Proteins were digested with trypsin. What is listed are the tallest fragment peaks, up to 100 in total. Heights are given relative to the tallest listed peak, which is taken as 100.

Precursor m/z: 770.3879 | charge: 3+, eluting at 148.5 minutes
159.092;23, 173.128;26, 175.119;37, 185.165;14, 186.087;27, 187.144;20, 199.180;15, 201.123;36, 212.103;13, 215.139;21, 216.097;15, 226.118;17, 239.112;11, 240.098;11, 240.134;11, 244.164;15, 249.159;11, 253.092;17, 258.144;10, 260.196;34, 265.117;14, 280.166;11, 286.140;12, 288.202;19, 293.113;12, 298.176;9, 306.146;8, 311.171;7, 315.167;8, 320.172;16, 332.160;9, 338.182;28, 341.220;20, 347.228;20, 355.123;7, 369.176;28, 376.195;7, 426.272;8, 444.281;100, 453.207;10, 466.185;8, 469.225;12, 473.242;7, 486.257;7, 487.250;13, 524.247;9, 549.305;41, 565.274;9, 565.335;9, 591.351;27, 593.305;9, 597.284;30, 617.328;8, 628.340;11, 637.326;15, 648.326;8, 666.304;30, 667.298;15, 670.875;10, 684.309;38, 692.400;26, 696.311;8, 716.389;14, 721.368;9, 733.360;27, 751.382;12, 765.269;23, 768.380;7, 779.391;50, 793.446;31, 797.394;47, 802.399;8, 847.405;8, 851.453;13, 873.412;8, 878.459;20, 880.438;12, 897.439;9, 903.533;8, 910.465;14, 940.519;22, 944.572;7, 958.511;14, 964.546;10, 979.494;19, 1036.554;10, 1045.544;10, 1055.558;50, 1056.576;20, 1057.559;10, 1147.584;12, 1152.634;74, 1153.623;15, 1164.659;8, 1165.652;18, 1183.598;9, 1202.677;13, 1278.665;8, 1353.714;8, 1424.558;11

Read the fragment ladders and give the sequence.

The 3+ precursor ion, m/z 770.3879, has neutral mass 2308.142 Da.

y ions: C-terminus first, starting mass water plus a proton (19.018):
y2 260.196: +241.178 = a gap that fits K + L/I (order open)
y3 347.228: +87.032 = S
y4 444.281: +97.053 = P
y5 591.351: +147.070 = F
y6 692.400: +101.049 = T
y7 793.446: +101.046 = T
y8 940.519: +147.073 = F
y9 1055.558: +115.039 = D
y10 1183.598: +128.040 = Q
The gap from the last y ion to the whole peptide (MH+) is 1125.55, which corresponds to residues left unassigned

Series: b; read from: N-terminus; start: a proton (1.007):
b2 201.123: +200.116 = a gap that fits L/I + S, or T + V (order open)
b3 338.182: +137.059 = H
b4 469.225: +131.043 = M
b5 597.284: +128.059 = Q
b6 684.309: +87.025 = S
b7 797.394: +113.085 = L/I
b8 910.465: +113.071 = L/I

Across the two ladders, b 910.465 to the complement of y 1183.598: 216.09 = a gap that fits D + T, or E + S (order open)

From these steps alone: {200.116}HMQSLL{216.09}QDFTTFPS{241.178}. L is written for L/I.

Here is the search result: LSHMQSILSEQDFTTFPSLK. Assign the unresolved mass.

200.116 = LS (calculated 200.116)
216.09 = SE (calculated 216.075)
241.178 = LK (calculated 241.179)
The peptide's calculated mass is 2308.141 Da.

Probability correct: 0.99
Identified fragments: 260.196: y2 +LK, 347.228: y3 +S, 444.281: y4 +P, 591.351: y5 +F, 692.400: y6 +T, 793.446: y7 +T, 940.519: y8 +F, 1055.558: y9 +D, 1183.598: y10 +Q, 201.123: b2 +LS, 338.182: b3 +H, 469.225: b4 +M, 597.284: b5 +Q, 684.309: b6 +S, 797.394: b7 +I, 910.465: b8 +L, 426.272: y4-H2O, 320.172: b3-H2O, 666.304: b6-H2O, 667.298: b6-NH3, 779.391: b7-H2O, 979.494: b9-H2O, 173.128: a2, 280.166: internal PSL-H2O, 298.176: internal PSL, 332.160: internal FPS